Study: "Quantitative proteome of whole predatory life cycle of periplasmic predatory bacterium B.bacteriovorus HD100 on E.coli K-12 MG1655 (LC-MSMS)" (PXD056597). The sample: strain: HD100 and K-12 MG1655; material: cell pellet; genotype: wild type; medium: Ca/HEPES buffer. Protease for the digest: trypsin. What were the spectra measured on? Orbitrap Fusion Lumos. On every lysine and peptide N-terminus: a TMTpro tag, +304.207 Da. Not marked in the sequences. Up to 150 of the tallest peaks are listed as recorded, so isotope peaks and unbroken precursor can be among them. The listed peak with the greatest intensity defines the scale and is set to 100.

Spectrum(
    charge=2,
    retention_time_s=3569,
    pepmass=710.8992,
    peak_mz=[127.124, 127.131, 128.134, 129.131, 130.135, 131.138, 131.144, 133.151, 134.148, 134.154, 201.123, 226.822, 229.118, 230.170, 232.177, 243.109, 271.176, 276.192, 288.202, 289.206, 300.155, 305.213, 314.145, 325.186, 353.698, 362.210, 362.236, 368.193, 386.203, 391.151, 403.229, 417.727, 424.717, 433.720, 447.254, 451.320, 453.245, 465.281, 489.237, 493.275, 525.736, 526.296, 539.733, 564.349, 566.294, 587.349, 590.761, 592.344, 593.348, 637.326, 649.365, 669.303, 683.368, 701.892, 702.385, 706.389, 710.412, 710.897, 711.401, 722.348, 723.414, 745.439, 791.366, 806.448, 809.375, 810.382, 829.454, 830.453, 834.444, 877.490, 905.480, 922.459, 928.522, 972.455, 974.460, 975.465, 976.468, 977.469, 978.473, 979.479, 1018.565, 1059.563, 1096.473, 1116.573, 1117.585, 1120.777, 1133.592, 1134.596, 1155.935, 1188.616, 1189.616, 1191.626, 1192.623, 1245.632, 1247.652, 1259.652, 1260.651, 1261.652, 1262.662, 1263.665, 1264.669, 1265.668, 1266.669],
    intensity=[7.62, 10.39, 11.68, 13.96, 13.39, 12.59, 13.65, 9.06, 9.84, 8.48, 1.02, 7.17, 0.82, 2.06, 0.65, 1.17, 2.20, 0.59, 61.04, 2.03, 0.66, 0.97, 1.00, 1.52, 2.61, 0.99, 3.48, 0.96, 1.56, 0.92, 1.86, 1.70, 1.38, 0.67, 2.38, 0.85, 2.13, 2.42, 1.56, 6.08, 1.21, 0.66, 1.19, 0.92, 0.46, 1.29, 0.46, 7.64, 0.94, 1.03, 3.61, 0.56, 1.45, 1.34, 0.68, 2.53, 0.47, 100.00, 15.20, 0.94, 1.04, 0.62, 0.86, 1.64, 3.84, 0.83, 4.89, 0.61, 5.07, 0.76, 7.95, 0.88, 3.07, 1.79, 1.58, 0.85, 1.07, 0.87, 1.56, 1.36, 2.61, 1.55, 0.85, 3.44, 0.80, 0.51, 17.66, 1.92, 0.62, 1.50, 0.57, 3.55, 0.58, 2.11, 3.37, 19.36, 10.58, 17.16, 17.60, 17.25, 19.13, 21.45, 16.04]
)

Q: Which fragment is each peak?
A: y(2) (288.202), y(3) (403.229), y(5) (587.349), y(8) (829.454), y(9) (928.522), y(10) (1059.563), b(1) (362.236), b(2) (493.275), b(3) (592.344), b(4) (649.365), b(5) (706.389), b(6) (834.444), b(7) (905.480), b(8) (1018.565), b(9) (1133.592), y(2)-NH3 (271.176), y(3)-NH3 (386.203), b(9)-NH3 (1116.573), a(2) (465.281), a(3) (564.349), a(6) (806.448), a(7) (877.490), precursor-H2O²⁺ (701.892), precursor-NH3²⁺ (702.385), precursor²⁺ (710.897), int ID-CO (201.123), int ID (229.118), int GGQ (243.109), int AID (300.155), int GGQA (314.145), intact tag (305.213), reporter (127.124), reporter (127.131), reporter (128.134), reporter (129.131), reporter (130.135), reporter (131.138), reporter (131.144), reporter (133.151), reporter (134.148), reporter (134.154), y(2) 13C (289.206), b(3) 13C (593.348), precursor²⁺ 13C (711.401), y(8) 13C (830.453), b(9)-NH3 13C (1117.585), b(9) 13C (1134.596)

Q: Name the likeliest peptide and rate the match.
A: GMVGGQAIDLR - 0.99